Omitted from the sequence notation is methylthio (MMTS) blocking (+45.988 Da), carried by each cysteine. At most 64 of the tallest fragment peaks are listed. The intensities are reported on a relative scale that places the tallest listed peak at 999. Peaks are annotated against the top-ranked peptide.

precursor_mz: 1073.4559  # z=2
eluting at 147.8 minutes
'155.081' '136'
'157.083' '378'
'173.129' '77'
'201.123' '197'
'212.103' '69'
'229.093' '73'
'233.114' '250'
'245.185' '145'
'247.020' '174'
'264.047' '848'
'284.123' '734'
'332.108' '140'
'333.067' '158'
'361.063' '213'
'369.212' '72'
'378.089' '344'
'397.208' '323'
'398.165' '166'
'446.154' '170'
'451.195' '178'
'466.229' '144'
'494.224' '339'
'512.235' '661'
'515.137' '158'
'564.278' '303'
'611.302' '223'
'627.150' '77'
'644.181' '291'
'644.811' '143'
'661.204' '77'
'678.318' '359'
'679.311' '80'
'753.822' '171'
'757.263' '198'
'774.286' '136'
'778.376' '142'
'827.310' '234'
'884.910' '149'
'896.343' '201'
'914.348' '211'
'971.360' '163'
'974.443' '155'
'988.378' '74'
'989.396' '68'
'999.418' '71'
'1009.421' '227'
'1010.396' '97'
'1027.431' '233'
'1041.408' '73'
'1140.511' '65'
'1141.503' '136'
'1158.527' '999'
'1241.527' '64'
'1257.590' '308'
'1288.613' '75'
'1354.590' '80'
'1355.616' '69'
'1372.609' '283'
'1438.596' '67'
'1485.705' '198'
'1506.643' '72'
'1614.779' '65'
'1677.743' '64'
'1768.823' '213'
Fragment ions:
1158.53	y10+
264.05	b2+
284.12	int. PGE
512.24	int. PGEID
678.32	int. PSHELN
378.09	b3+
397.21	int. PGEI
1257.59	y11+
564.28	int. PSHEL
644.18	b6-NH3+
1372.61	y12+
611.30	int. PGEIDV
361.06	b3-NH3+
1768.82	y16+
1485.71	y13+
757.26	b7-NH3+
201.12	int. SL
451.20	int. PSHE
247.02	b2-NH3+
398.17	int. NPGE
971.36	b9-NH3+
515.14	b5-NH3+
974.44	y8+
884.91	y16++
245.19	y2+
155.08	int. PG
774.29	b7+
1141.50	y10-NH3+
1354.59	y12-H2O+
173.13	int. SL-CO
661.20	b6+
988.38	b9+
229.09	int. NN
1355.62	y12-NH3+
212.10	int. NP
1140.51	y10-H2O+
Likeliest peptide: CNNPGEIDVPSHELNCSLL (99%)
PTMs: only the fixed ones; Formula: C87H140N24O31S4; Calculated monoisotopic mass: 2144.8999 Da; Error: -1.2 ppm; Share of listed intensity explained: 69%; Protein: PHD finger protein 3 (PHF3, Q92576); Termini: one end was not made by the enzyme; Order not shown by the fragments: C1-N2, P4-E6, P10-S11, H12-S17

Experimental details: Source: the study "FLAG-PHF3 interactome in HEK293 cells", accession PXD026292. The sample was obtained from Homo sapiens. The enzyme used for digestion was trypsin. Acquisition details: instrument Q Exactive, fragmentation HCD.